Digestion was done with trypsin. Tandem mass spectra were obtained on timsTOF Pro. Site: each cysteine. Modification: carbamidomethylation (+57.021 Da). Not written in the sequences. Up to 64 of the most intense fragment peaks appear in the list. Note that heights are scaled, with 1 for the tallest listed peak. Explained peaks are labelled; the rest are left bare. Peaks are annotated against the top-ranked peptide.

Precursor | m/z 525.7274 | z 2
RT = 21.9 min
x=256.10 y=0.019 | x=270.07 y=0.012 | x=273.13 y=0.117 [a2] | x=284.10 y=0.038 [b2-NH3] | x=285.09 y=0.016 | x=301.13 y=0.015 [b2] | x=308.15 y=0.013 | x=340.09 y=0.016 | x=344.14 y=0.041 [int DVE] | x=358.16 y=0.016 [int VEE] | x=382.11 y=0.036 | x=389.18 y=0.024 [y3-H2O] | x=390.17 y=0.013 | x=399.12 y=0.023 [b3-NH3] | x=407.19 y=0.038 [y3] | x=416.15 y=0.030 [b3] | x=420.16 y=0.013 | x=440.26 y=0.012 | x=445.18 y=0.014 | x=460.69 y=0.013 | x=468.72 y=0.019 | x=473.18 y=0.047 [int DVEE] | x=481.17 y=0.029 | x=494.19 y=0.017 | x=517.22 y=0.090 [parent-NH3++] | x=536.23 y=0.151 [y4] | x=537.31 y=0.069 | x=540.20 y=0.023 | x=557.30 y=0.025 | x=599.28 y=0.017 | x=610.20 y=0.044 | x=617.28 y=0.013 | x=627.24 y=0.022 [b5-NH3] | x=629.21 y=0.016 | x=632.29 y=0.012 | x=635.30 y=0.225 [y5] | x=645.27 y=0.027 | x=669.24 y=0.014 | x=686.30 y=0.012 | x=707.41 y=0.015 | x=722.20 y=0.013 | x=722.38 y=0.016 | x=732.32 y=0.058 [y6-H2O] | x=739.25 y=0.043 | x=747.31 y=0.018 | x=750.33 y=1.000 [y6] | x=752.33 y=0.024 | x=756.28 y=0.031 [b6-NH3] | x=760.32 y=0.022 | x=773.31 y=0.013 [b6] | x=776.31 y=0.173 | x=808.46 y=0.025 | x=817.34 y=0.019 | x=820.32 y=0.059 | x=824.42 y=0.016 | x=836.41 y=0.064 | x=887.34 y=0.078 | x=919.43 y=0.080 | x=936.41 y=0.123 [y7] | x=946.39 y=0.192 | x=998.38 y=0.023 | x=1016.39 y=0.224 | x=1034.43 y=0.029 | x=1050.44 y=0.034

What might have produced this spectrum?
1. NWDVEEMK (firm, 99%)

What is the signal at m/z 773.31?
m/z 773.31, ion b6, the first 6 residues (NWDVEE), charge 1+.